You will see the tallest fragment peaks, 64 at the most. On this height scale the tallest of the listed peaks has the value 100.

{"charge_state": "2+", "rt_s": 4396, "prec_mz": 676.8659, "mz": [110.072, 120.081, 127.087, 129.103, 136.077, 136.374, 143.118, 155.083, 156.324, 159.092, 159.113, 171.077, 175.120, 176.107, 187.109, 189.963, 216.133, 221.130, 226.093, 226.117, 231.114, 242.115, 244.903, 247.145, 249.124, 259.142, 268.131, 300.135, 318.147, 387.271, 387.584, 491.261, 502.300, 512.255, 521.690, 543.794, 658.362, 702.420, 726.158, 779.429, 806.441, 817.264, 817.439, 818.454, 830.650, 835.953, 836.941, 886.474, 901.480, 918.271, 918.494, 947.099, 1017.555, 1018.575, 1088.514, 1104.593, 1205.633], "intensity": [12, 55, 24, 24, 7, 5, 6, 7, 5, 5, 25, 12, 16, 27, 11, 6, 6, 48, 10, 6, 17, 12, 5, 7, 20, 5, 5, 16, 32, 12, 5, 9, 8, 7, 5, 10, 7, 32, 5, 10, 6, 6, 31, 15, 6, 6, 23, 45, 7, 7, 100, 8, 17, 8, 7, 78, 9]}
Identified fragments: 120.081 = F immonium, 159.113 = int(SV-CO), 175.120 = y1, 187.109 = int(SV), 221.130 = a2, 231.114 = b2-H2O, 249.124 = b2, 318.147 = b3-H2O, 387.271 = y3, 502.300 = y4, 543.794 = y10-H2O^2, 702.420 = y6, 817.439 = y7, 901.480 = y8-NH3, 918.494 = y8, 1017.555 = y9, 1104.593 = y10, 1205.633 = y11
Sequence: FTSVTDSLDLVR, 0.90
Modifications: none | Chemical formula: C59H97N15O21 | Share of listed intensity explained: 57% | Bonds covered: 9 of 11 | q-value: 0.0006 | Order not shown by the fragments: S7-L8, L10-V11

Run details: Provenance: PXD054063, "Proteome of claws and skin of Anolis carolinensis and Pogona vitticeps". The study covers Anolis carolinensis and Pogona vitticeps. The sample: material: back skin. The digesting enzyme was trypsin. Run on Orbitrap Exploris 480, fragmented with HCD.